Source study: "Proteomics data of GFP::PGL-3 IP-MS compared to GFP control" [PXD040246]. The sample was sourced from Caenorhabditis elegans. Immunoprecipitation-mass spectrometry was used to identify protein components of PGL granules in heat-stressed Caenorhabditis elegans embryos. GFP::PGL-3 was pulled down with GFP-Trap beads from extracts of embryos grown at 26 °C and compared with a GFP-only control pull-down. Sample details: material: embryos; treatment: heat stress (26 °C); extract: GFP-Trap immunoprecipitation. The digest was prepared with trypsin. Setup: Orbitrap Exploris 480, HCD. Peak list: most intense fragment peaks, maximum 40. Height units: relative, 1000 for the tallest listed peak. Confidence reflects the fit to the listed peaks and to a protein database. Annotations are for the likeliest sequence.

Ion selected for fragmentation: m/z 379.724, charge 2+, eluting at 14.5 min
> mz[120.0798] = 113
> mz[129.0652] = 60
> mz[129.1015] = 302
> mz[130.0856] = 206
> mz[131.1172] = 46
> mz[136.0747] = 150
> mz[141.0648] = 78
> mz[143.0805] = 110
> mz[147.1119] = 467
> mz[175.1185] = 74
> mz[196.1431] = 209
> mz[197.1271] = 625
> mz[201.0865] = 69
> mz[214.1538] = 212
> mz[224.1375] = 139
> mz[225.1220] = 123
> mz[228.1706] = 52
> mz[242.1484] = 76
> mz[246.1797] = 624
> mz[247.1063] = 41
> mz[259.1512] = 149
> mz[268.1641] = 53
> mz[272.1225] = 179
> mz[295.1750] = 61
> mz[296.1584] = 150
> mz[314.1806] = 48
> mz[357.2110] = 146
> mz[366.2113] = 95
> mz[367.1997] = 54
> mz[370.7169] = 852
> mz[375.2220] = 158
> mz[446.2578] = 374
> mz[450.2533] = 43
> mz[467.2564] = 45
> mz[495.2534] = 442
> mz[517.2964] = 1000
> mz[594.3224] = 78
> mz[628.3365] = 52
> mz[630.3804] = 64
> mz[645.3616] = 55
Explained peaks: 517.2964: y5, 370.7169: precursor-18^2, 246.1797: y2, 147.1119: y1, 495.2534: b5-18, 446.2578: y4, 129.1015: y1-18, 214.1538: a2, 130.0856: y1-17, 272.1225: int AAE, 375.2220: y3, 296.1584: b3-17, 259.1512: y5^2, 357.2110: y3-18, 224.1375: b2-18, 225.1220: b2-17, 143.0805: int AA, 366.2113: b4-18, 594.3224: b6-18, 242.1484: b2, 201.0865: int AE, 630.3804: y6, 295.1750: b3-18, 367.1997: b4-17, 228.1706: y2-18
Proposed peptide: QLAAEVK
Probability correct: 99%
Explained intensity: 78%
Bond coverage: 6 of 6
Taxon: Caenorhabditis elegans
Residues the ladder does not order: none